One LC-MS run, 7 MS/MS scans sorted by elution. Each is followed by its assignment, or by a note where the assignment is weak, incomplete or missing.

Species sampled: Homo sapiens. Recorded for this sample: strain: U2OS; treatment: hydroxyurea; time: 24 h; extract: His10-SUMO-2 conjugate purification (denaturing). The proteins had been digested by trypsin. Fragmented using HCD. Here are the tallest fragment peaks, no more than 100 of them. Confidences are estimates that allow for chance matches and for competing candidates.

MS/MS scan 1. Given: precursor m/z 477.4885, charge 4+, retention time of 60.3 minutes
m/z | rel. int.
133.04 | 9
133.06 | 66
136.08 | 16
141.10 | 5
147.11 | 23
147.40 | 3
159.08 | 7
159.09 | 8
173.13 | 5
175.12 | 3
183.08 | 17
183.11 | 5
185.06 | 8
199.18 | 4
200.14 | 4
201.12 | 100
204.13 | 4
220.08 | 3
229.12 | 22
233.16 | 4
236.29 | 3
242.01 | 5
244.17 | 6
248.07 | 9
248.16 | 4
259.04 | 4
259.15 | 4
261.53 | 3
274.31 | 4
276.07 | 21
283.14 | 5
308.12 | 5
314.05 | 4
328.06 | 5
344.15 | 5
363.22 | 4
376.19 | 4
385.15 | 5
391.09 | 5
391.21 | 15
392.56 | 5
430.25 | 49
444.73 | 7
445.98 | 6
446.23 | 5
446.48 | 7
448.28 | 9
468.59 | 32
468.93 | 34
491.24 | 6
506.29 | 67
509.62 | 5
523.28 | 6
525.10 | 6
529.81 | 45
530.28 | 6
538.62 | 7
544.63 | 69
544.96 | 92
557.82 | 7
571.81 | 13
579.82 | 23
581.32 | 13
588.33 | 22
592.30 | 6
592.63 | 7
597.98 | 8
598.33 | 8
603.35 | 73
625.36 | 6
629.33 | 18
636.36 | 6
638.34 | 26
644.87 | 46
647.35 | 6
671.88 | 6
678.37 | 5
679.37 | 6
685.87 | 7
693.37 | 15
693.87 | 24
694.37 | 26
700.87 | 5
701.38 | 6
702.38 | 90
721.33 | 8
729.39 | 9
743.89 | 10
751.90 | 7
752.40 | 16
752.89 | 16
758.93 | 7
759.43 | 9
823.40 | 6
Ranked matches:
#1 DC(cam)DLDIVC(cam)RRITWGK (99%)
Taxon: Homo sapiens
Assignments: 133.04 = C(cam) immonium; 147.11 = y1; 159.09 = W immonium; 204.13 = y2; 248.07 = a2; 276.07 = b2; 344.15 = DLD internal; 391.09 = b3; 392.56 = y9 3+; 430.25 = y10 3+; 468.59 = y11 3+; 468.93 = y11 3+ isotope; 506.29 = y12 3+; 530.28 = y8-NH3 2+; 544.63 = y13 3+; 544.96 = y13 3+ isotope; 579.82 = y9-NH3 2+; 588.33 = y9 2+; 597.98 = y14 3+; 636.36 = y10-NH3 2+; 644.87 = y10 2+; 693.87 = y11-NH3 2+; 694.37 = y11-NH3 2+ isotope; 702.38 = y11 2+; 758.93 = y12 2+

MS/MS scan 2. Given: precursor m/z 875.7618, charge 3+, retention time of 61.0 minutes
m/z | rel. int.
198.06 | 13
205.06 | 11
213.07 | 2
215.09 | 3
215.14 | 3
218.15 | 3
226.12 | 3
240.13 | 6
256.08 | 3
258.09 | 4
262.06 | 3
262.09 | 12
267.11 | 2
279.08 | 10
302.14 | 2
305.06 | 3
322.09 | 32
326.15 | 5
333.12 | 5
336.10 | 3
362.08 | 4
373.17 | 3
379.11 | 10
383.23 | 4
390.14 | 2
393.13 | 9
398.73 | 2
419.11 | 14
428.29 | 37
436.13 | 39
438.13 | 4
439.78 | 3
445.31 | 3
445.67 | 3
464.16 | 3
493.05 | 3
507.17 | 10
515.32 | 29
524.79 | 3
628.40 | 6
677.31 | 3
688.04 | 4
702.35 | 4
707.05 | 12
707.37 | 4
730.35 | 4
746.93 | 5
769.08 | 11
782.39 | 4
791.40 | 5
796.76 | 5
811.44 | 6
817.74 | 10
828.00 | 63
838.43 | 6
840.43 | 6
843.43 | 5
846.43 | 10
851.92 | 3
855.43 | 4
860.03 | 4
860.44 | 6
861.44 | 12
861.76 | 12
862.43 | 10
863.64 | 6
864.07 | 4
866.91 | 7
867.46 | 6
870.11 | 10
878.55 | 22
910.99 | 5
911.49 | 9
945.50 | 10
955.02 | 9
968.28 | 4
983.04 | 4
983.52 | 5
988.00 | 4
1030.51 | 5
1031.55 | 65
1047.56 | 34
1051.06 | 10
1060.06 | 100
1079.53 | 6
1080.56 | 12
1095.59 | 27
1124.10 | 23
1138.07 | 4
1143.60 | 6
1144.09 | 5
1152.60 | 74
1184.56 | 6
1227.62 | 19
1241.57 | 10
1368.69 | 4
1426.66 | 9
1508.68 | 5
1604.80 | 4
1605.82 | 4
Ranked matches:
#1 (carb)-MM(ox)GGAGPGSSLEARSPSDLHISPLAK (70%)
#2 (carb)-M(ox)MGGAGPGSSLEARSPSDLHISPLAK (30%)
Too few site-determining ions to place the modification firmly.
Taxon: Homo sapiens
Assignments for the first candidate: 205.06 = M(ox)G internal; 218.15 = y2; 226.12 = AGP internal; 258.09 = b2-CH4SO; 262.09 = M(ox)GG internal; 322.09 = b2; 333.12 = M(ox)GGA internal; 379.11 = b3; 383.23 = y7 2+; 428.29 = y4; 436.13 = b4; 439.78 = y8 2+; 507.17 = b5; 515.32 = y5; 628.40 = y6; 817.74 = y25 3+; 878.55 = y8; 910.99 = y17 2+; 911.49 = y17 2+ isotope; 945.50 = y18-H2O 2+; 983.04 = y19 2+; 1031.55 = y20 2+; 1051.06 = y21-H2O 2+; 1060.06 = y21 2+; 1095.59 = y22 2+; 1124.10 = y23 2+; 1143.60 = y24-H2O 2+; 1144.09 = y24-NH3 2+; 1152.60 = y24 2+

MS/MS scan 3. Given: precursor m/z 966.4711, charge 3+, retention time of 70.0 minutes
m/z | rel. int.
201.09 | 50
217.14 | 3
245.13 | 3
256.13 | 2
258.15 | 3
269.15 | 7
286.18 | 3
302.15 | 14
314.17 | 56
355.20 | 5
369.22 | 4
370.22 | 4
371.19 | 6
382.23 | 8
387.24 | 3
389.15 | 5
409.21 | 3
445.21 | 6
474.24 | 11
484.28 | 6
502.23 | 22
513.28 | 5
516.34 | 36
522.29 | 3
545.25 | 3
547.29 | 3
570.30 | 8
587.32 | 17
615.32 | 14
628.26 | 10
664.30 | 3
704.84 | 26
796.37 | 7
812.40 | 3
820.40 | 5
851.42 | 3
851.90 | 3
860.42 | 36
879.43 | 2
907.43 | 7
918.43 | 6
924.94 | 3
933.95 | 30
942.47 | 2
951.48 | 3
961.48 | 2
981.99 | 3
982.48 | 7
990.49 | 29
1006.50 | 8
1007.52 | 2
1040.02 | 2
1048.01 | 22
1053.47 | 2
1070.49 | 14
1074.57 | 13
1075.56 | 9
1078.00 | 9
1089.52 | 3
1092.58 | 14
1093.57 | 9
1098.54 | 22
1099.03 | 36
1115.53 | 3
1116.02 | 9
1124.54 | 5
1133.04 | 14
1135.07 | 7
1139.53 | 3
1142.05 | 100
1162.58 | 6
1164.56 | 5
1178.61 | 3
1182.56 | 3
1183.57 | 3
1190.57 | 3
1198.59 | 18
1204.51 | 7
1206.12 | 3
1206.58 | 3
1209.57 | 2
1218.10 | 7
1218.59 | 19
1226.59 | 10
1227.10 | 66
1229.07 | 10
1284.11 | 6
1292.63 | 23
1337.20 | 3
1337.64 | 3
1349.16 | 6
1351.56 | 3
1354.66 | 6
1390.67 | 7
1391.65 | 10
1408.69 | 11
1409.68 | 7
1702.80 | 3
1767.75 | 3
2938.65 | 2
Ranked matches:
#1 AELMGISTDIFPVDNSDTSSSVDGRRK (99%)
Taxon: Homo sapiens
Assignments: 201.09 = b2; 217.14 = LM-CO internal; 245.13 = LM internal; 258.15 = GIS internal; 286.18 = a3; 302.15 = LMG internal; 314.17 = b3; 445.21 = b4; 474.24 = a5; 502.23 = b5; 516.34 = y4; 587.32 = a6; 615.32 = b6; 628.26 = PVDNSD internal; 704.84 = y13 2+; 851.42 = y16-H2O 2+; 851.90 = y16-NH3 2+; 860.42 = y16 2+; 918.43 = b9; 924.94 = y17-H2O 2+; 933.95 = y17 2+; 981.99 = y18-NH3 2+; 990.49 = y18 2+; 1048.01 = y19 2+; 1074.57 = y10-H2O; 1075.56 = y10-NH3; 1089.52 = y20-H2O 2+; 1092.58 = y10; 1098.54 = y20 2+; 1099.03 = y20 2+ isotope; 1133.04 = y21-H2O 2+; 1142.05 = y21 2+; 1190.57 = y11-NH3; 1198.59 = y22 2+; 1218.10 = y23-H2O 2+; 1218.59 = y23-NH3 2+; 1227.10 = y23 2+; 1284.11 = y24-NH3 2+; 1292.63 = y24 2+; 1349.16 = y25 2+; 1390.67 = y13-H2O; 1391.65 = y13-NH3; 1408.69 = y13; 1702.80 = y16-NH3

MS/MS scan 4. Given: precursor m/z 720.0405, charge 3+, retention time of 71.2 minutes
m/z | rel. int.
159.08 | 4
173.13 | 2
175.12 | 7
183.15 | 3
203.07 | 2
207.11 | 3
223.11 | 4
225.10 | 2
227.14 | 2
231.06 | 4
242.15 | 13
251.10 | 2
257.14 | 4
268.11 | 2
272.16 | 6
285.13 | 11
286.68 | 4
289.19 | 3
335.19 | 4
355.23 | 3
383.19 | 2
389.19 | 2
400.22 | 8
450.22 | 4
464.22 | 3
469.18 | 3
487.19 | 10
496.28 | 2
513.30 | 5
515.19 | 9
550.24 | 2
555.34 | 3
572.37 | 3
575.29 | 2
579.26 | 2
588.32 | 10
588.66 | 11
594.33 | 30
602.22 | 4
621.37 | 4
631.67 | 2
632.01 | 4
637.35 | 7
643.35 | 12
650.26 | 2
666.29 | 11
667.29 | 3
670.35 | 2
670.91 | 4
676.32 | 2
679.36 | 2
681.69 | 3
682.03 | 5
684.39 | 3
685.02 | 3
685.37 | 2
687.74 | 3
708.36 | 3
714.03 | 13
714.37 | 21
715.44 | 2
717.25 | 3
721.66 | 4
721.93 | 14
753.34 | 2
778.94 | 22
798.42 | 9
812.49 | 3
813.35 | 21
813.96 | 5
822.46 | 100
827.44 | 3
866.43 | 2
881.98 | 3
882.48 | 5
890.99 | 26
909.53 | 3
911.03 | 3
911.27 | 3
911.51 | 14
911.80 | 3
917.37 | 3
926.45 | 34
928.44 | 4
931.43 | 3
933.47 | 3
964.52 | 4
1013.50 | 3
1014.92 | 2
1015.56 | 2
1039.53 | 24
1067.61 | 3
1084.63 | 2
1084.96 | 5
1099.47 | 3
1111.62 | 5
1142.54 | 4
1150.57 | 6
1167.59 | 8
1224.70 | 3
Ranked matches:
#1 DDFHSDTVLSILNEQRIR (90%)
Taxon: Homo sapiens
Assignments: 175.12 = y1; 203.07 = a2; 225.10 = HS internal; 231.06 = b2; 257.14 = FH-CO internal; 285.13 = FH internal; 286.68 = y4 2+; 487.19 = a4; 515.19 = b4; 550.24 = b10-H2O 2+; 555.34 = y4-NH3; 572.37 = y4; 594.33 = y15 3+; 602.22 = b5; 621.37 = y10 2+; 643.35 = y16 3+; 670.91 = y11 2+; 681.69 = y17 3+; 682.03 = y17 3+ isotope; 714.03 = precursor-H2O 3+; 714.37 = precursor-NH3 3+; 717.25 = b6; 778.94 = y13 2+; 798.42 = y6-NH3; 822.46 = y14 2+; 881.98 = y15-H2O 2+; 882.48 = y15-NH3 2+; 890.99 = y15 2+; 911.51 = y7-NH3; 917.37 = b8; 964.52 = y16 2+; 1099.47 = b10-H2O; 1111.62 = y9-NH3; 1224.70 = y10-NH3

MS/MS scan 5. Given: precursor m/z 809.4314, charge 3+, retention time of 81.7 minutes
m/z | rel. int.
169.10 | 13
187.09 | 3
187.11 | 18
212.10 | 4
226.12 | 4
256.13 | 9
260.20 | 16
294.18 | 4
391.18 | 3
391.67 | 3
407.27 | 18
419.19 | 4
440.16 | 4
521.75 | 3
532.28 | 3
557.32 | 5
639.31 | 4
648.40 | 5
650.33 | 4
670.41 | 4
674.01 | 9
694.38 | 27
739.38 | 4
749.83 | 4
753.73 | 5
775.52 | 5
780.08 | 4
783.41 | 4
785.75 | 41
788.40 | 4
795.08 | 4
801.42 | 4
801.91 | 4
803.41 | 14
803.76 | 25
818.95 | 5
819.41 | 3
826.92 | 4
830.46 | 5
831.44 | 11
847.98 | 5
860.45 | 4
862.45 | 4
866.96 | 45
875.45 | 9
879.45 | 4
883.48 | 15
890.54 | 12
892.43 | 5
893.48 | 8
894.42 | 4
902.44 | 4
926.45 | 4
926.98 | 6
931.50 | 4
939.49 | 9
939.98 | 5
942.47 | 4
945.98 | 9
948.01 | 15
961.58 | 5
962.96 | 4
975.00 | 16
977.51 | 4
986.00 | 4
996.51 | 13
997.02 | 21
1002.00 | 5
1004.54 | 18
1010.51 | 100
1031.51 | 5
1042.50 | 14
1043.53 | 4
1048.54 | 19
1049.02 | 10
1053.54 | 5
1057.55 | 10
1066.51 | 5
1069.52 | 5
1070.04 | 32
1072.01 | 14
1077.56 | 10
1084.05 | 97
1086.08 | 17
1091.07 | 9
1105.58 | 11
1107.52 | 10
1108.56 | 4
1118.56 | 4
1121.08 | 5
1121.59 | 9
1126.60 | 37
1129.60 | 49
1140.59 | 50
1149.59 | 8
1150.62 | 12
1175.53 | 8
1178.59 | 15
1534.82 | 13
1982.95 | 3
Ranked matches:
#1 APSYLEISSMRRILDSAEFIK (99%)
Taxon: Homo sapiens
Assignments: 169.10 = b2; 256.13 = b3; 260.20 = y2; 407.27 = y3; 419.19 = b4; 532.28 = b5; 694.38 = y6; 785.75 = y20 3+; 803.41 = precursor-H2O 3+; 803.76 = precursor-NH3 3+; 866.96 = b15 2+; 883.48 = y15 2+; 939.49 = y16-NH3 2+; 945.98 = b17 2+; 948.01 = y16 2+; 1002.00 = b18-NH3 2+; 1004.54 = y17 2+; 1010.51 = b18 2+; 1077.56 = y18-NH3 2+; 1084.05 = b19 2+; 1086.08 = y18 2+; 1121.08 = y19-NH3 2+; 1129.60 = y19 2+; 1140.59 = b20 2+

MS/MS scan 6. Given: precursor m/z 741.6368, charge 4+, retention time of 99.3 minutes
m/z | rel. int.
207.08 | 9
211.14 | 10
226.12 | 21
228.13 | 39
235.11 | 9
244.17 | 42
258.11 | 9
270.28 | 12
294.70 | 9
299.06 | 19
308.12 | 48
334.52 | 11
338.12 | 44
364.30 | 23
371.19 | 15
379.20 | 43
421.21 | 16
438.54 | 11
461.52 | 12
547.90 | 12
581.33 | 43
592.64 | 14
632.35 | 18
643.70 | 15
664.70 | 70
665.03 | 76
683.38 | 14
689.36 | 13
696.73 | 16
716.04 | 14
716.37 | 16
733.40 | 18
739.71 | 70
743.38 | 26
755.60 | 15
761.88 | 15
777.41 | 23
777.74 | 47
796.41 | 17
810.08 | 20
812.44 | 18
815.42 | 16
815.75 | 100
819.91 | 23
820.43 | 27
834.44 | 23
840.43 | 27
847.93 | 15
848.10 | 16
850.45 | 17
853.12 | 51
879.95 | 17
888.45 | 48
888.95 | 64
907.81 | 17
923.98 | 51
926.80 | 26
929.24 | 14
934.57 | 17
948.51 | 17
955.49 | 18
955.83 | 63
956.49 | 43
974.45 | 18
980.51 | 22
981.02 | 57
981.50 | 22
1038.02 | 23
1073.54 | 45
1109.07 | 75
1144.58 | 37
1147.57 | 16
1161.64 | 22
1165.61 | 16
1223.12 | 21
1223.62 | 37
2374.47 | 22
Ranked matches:
#1 VSGYLNLAADLAHNFTDGLAIGASFRGGR (90%)
Taxon: Homo sapiens
Assignments: 226.12 = b3-H2O; 258.11 = AAD internal; 308.12 = SGY internal; 371.19 = LAAD internal; 421.21 = SGYL internal; 581.33 = y12 2+; 592.64 = y17 3+; 689.36 = y14 2+; 716.04 = y21 3+; 739.71 = y22 3+; 777.41 = y23 3+; 777.74 = y23 3+ isotope; 815.42 = y24 3+; 819.91 = y16 2+; 853.12 = y25 3+; 879.95 = y17-NH3 2+; 888.45 = y17 2+; 888.95 = y17 2+ isotope; 923.98 = y18 2+; 955.49 = y28 3+; 980.51 = y19 2+; 1038.02 = y20 2+; 1073.54 = y21 2+; 1109.07 = y22 2+; 1161.64 = y12; 1165.61 = y23 2+

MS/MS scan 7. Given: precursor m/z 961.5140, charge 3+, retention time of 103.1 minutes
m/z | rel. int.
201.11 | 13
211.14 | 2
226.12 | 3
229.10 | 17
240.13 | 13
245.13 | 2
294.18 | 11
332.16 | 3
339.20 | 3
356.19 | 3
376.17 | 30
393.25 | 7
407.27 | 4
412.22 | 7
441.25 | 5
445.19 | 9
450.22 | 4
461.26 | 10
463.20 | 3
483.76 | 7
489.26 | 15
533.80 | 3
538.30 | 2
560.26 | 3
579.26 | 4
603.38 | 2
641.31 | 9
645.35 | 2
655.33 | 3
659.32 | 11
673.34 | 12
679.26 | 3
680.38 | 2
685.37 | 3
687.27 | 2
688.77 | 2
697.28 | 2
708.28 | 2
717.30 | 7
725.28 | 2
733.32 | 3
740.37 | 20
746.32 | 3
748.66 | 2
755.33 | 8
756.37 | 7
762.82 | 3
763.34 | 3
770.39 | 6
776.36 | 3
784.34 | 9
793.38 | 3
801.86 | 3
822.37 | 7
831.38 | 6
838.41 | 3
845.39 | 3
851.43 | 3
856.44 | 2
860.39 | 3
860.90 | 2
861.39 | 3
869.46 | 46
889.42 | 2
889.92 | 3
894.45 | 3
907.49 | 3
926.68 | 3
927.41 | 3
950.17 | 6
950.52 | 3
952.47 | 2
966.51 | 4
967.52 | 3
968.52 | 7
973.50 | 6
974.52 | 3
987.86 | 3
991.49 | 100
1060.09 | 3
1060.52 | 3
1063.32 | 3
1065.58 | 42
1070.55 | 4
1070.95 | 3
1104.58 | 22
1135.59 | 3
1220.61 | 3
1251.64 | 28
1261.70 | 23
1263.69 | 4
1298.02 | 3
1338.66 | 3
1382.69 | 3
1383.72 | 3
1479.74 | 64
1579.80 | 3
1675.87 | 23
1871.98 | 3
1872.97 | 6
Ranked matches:
#1 (carb)-VPVPFSMPIPVPVPMFLPTTLESTDK (90%)
Taxon: Homo sapiens
Assignments: 240.13 = b2; 294.18 = PVP internal; 332.16 = PFS internal; 339.20 = b3; 376.17 = PMF internal; 393.25 = PVPV internal; 407.27 = PIPV internal; 450.22 = y4; 463.20 = PFSM internal; 489.26 = PMFL internal; 579.26 = y5; 659.32 = PVPFSM internal; 673.34 = PFSMPI internal; 740.37 = y13 2+; 776.36 = y7-NH3; 894.45 = y8; 973.50 = y9-H2O; 991.49 = y9; 1104.58 = y10; 1251.64 = y11; 1382.69 = y12; 1479.74 = y13; 1675.87 = y15; 1871.98 = y17